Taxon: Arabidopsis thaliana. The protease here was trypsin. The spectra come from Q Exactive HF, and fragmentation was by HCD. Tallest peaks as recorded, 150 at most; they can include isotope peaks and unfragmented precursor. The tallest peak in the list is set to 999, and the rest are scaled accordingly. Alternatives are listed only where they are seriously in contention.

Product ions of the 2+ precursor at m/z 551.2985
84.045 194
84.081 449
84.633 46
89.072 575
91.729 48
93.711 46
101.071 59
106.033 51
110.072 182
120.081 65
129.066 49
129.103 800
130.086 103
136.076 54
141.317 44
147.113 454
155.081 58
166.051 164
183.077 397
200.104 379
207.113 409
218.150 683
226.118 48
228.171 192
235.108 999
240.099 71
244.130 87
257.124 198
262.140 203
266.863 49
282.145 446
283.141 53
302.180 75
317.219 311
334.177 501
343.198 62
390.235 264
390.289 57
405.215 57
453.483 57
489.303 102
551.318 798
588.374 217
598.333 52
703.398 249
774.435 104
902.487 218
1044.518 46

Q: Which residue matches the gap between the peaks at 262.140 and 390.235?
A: The peaks are 128.095 apart, matching lysine (K) with residue mass 128.095.

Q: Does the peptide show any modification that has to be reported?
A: No modification to report.

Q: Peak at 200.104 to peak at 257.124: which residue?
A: Taking the difference yields 57.020, in agreement with glycine (G), residue mass 57.021.

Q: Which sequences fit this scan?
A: AQGAADVVKDK
Chance of being right: 99%

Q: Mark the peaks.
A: 129.103 y1-H2O; 147.113 y1; 84.081 immonium K-NH3; 183.077 b2-NH3; 200.104 b2; 390.235 y3; 703.398 y6; 902.487 y9; 588.374 y5; 262.140 y2; 257.124 b3; 84.045 immonium Q-NH3; 774.435 y7; 130.086 y1-NH3; 489.303 y4; 244.130 y2-H2O; 240.099 b3-NH3; 343.198 y6-H2O++; 101.071 immonium Q

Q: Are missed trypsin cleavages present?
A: 1, C-terminal to K9.

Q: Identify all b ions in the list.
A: b2 and b3.

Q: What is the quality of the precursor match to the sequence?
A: The theoretical value, m/z 551.2986, yields a relative error of -0.1 ppm.